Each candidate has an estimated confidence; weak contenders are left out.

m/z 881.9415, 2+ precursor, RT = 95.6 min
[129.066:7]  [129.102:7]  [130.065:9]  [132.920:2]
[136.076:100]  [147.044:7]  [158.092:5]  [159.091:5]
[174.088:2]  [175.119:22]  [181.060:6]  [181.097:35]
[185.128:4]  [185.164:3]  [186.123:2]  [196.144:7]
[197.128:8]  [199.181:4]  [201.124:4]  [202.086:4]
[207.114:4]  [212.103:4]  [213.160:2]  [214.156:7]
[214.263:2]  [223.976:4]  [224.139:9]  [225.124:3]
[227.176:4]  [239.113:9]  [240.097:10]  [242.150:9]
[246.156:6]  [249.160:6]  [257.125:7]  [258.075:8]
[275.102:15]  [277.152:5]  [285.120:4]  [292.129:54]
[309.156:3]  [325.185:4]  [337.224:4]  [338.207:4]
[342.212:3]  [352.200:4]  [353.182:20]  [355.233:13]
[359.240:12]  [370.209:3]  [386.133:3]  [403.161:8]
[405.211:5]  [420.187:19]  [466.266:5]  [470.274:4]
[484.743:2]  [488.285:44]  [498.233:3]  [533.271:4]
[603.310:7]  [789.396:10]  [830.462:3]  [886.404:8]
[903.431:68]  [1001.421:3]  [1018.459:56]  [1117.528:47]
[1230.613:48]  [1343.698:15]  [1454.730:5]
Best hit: YQQLLVDNWDELAR (99%)
Precursor mass error: -0.1 ppm
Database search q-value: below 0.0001
From protein: Malonate-semialdehyde dehydrogenase (mmsA, A0A0B6ALH6)
Precursor neutral mass: 1761.868 Da
Identified fragments: Y immonium = 136.08, y1-NH3 = 158.09, W immonium = 159.09, y1 = 175.12, int LA = 185.13, int LV-CO = 185.16, int LL-CO = 199.18, int LV = 213.16, int QL-CO = 214.16, int LL = 227.18, int QL = 242.15, y2 = 246.16, int QQ = 257.13, b2-NH3 = 275.10, b2 = 292.13, y3-NH3 = 342.21, int QLL = 355.23, y3 = 359.24, int QQL = 370.21, b3-NH3 = 403.16, b3 = 420.19, y4-H2O = 470.27, y4 = 488.29, b4 = 533.27, y5 = 603.31, y6 = 789.40, y7-NH3 = 886.40, y7 = 903.43, y8 = 1018.46, y9 = 1117.53, y10 = 1230.61, y11 = 1343.70, y12-NH3 = 1454.73

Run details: The sample analysed here came from Priestia megaterium NBRC 15308 = ATCC 14581. Recorded for this sample: strain: NBRC 15308 (ATCC 14581). The sample was digested using trypsin. Note that the instrument was Q Exactive.